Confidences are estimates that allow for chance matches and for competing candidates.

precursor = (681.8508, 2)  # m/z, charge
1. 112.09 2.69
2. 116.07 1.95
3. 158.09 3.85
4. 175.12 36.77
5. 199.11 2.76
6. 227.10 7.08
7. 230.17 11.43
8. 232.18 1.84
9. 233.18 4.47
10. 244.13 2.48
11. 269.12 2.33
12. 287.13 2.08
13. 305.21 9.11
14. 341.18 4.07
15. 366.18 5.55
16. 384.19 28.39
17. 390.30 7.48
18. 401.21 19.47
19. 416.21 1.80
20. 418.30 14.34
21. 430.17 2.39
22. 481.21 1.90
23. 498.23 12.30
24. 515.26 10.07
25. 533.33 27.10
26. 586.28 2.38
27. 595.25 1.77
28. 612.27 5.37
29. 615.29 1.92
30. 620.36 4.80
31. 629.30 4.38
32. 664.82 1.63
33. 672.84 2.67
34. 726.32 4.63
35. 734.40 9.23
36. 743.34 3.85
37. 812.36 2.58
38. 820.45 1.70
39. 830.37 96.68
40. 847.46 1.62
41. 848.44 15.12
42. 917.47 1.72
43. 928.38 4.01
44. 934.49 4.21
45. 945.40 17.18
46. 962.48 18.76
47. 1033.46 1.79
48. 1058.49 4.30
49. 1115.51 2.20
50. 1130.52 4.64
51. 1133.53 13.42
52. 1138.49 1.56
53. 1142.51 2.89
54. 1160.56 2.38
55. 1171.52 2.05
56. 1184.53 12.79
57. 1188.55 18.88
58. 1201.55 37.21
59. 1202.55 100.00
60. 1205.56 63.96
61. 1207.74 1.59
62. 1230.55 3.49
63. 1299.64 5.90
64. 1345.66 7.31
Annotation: y1 (175.12) | y3 (401.21) | y4 (515.26) | y5 (629.30) | y6 (743.34) | y7 (830.37) | y8 (945.40) | b1 (418.30) | b2 (533.33) | b3 (620.36) | b4 (734.40) | b5 (848.44) | b6 (962.48) | y1-NH3 (158.09) | y2-NH3 (287.13) | y3-NH3 (384.19) | y4-NH3 (498.23) | y5-NH3 (612.27) | y6-NH3 (726.32) | y7-H2O (812.36) | y8-NH3 (928.38) | a1 (390.30) | a5 (820.45) | a6 (934.49) | parent-H2O++ (672.84) | int PE-CO (199.11) | int PE (227.10) | int SNNN (430.17) | R-NH3 immonium (112.09) | intact tag (305.21)
Proposed sequence: [TMTpro]-IDSNNNPER
Match confidence: confident, 99%
Modifications: a TMTpro tag on the N-terminus | Elemental formula: C49[13C]7H92N16[15N]2O21 | Matched intensity: 53% | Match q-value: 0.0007 | Neutral mass: 1361.687 Da | Residues whose order the peaks leave open: P7-E8

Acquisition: Derived from Mus musculus. The sample: strain: C57BL/6J; genotype: wild type; mixed in run: ages 6, 15, 24 and 30 months. Cleaved with trypsin. Measurements were performed with Orbitrap Fusion Lumos as the instrument.